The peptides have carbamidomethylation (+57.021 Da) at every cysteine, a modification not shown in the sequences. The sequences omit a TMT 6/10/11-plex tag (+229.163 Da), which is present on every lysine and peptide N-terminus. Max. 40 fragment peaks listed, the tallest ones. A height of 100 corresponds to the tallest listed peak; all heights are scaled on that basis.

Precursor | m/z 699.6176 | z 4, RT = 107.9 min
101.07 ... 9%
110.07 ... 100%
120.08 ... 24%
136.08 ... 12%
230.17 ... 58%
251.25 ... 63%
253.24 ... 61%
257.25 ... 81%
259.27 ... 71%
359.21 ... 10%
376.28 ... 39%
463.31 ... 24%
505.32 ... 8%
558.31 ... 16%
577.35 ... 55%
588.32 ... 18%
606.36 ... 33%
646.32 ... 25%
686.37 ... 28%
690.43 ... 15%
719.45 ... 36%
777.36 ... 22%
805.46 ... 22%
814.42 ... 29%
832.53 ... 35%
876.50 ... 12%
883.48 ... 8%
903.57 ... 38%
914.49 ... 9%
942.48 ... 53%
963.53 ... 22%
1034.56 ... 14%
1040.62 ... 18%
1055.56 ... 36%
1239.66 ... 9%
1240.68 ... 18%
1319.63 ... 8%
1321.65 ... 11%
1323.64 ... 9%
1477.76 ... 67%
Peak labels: y1 at 376.28, y2 at 463.31, y3 at 577.35, y4 at 690.43, y5 at 805.46, y6 at 876.50, y7 at 963.53, y8 at 1034.56, b1 at 359.21, b4 at 646.32, b5 at 777.36, b9 at 1477.76, internal KDD at 588.32, immonium H at 110.07, immonium F at 120.08, cleaved tag at 230.17
Sequence: EGETMIKDDHFASADINSK (0.99)
Chemical formula: C112[13C]12H198N27[15N]3O40S
Calculated monoisotopic mass: 2794.4416 Da
Precursor error: -0.1 ppm
Intensity explained: 43%
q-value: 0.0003
Source protein: Spectrin alpha (MGAL_10B045158, A0A8B6D810)
Protein positions: 855-873
Order not shown by the fragments: G2-T4, I6-D9, H10-F11
Probable second peptide in the scan: EAQQQQLHALITEK [z=3] - y2 at 505.32, b3 at 558.31, y3 at 606.36, b4 at 686.37, y4 at 719.45, b5 at 814.42, y5 at 832.53, y6 at 903.57, b6 at 942.48, y7 at 1040.62, b7 at 1055.56

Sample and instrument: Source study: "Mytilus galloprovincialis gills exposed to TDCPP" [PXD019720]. Origin (species): Mytilus galloprovincialis. Recorded for this sample: run type: fraction series; material: gills; mixed conditions: control, solvent control (acetone) and TDCPP 10 µg/L at 7 and 28 days; extract: high pH reversed-phase peptide fraction; fraction: fraction 4. Peptides were produced with trypsin as the protease. Instrument = LTQ Orbitrap Elite.